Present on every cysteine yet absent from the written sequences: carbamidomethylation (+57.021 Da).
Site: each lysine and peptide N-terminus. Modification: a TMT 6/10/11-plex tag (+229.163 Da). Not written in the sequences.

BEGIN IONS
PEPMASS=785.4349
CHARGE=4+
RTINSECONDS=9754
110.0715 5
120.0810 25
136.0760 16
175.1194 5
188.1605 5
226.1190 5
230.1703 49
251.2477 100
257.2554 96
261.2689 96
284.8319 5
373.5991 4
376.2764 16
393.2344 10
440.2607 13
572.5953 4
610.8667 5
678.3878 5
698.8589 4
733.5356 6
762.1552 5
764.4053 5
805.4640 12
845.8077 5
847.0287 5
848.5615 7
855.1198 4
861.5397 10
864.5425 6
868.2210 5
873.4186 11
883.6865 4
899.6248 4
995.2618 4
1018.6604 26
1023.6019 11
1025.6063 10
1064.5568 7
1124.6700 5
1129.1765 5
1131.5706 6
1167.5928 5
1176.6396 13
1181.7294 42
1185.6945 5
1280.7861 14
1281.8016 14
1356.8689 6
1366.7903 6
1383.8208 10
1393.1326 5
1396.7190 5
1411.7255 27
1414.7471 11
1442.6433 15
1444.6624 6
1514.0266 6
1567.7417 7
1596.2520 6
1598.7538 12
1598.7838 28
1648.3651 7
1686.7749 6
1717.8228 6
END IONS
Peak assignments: immonium F at 120.0810, immonium Y at 136.0760, tag ion at 230.1703, y1 at 376.2764, b1 at 393.2344, b7^2+ at 698.8589, y2 at 733.5356, y3 at 848.5615, b10^2+ at 873.4186, y5 at 1018.6604, y6 at 1181.7294, y7 at 1280.7861, b7 at 1396.7190, b9 at 1598.7838
Leading candidate: YKWEDTDSDFIVYGLDKK
Match confidence: 99%
Also possible: none
Modified residues: only the fixed ones
Molecular formula: C135[13C]16H228N26[15N]4O41
Monoisotopic mass: 3137.7096 Da
Explained intensity: 29%
Bonds covered: 10 of 17
Protein: Protein SSUH2 homolog (MGAL_10B031343, A0A8B6BW57)
Location: 351-368
Neutral mass: 3137.710 Da
Residues the ladder does not order: K2-D7, S8-D9, G14-L15

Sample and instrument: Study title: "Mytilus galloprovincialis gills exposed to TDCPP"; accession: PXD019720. Sampled organism(s): Mytilus galloprovincialis. The sample: run type: fraction series; material: gills; mixed conditions: control, solvent control (acetone) and TDCPP 10 µg/L at 7 and 28 days; extract: high pH reversed-phase peptide fraction; fraction: fraction 6. The protein sample was treated with trypsin for digestion. Measured on LTQ Orbitrap Elite.